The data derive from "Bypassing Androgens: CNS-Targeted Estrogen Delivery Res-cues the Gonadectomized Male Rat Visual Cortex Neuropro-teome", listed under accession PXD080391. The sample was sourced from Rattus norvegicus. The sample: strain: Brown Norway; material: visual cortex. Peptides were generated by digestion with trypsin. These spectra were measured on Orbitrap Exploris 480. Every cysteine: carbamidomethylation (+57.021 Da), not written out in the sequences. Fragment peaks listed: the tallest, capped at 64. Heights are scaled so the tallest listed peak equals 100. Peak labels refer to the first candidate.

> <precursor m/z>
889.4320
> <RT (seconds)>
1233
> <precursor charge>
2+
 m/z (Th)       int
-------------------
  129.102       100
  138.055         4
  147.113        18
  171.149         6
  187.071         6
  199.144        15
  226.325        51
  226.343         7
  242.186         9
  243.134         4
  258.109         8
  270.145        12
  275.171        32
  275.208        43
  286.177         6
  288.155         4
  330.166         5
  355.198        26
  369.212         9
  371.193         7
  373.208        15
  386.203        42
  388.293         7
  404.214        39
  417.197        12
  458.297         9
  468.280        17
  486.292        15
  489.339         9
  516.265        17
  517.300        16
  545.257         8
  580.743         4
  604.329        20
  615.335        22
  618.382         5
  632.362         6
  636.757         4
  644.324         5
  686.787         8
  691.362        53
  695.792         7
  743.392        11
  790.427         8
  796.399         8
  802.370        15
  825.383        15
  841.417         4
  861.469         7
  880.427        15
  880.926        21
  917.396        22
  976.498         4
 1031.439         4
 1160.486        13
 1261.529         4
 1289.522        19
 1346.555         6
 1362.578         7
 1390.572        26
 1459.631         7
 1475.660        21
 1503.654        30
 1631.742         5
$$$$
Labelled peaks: 147.113 y1, 275.208 y2, 388.293 y3, 489.339 y4, 618.382 y5, 861.469 y7, 976.498 y8, 796.399 y14^2+, 187.071 b2, 802.370 b8, 917.396 b9, 1031.439 b10, 1160.486 b11, 580.743 b11^2+, 1289.522 b12, 1390.572 b13, 695.792 b13^2+, 1503.654 b14, 1631.742 b15, 129.102 y1-H2O, 636.757 b12-NH3^2+, 686.787 b13-H2O^2+, 1261.529 a12, 1362.578 a13, 1475.660 a14, 880.427 prec-H2O^2+, 880.926 prec-NH3^2+
First choice: GETSGRVDDNEETIKK
Chance of being right: 99%
PTMs: none
Molecular formula: C71H120N22O31
Monoisotopic mass: 1776.8490 Da
Matched intensity: 44%
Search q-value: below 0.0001
Observed mass: 1776.849 Da
Residues whose order the peaks leave open: G1-E2, T3-D8